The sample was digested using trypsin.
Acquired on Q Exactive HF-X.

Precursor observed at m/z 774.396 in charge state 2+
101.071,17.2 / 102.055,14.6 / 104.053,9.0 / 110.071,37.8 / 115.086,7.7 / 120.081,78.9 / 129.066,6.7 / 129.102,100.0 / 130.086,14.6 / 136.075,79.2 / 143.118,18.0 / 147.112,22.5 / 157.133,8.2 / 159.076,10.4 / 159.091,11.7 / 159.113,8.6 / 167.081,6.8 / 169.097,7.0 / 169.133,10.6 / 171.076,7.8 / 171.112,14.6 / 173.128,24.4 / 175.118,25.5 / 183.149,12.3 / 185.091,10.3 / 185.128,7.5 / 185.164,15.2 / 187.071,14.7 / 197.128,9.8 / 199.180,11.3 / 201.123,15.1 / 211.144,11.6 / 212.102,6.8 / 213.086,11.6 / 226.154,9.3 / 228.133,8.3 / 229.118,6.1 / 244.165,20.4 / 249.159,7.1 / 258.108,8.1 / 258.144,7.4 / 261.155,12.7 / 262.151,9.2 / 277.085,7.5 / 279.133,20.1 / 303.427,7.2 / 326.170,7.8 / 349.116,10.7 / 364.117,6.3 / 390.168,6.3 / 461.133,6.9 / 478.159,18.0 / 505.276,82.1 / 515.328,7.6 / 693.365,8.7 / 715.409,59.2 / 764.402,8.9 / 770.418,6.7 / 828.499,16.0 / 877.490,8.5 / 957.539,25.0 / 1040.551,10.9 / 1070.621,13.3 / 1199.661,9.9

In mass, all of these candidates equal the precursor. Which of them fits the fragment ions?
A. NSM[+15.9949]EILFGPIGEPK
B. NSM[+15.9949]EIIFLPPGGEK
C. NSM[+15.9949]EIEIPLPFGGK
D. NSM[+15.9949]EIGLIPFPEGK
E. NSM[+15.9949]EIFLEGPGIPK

Answer: C, NSM[+15.9949]EIEIPLPFGGK.

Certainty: 0.99
Explained peaks:
y1 147.112
y3 261.155
y5 505.276
y7 715.409
y8 828.499
y9 957.539
y10 1070.621
y11 1199.661
b3 349.116
b4 478.159
y1-H2O 129.102
y1-NH3 130.086
b4-NH3 461.133
int SM[+15.9949]E 364.117
int M[+15.9949]EI 390.168
imm E 102.055
imm M 104.053
imm F 120.081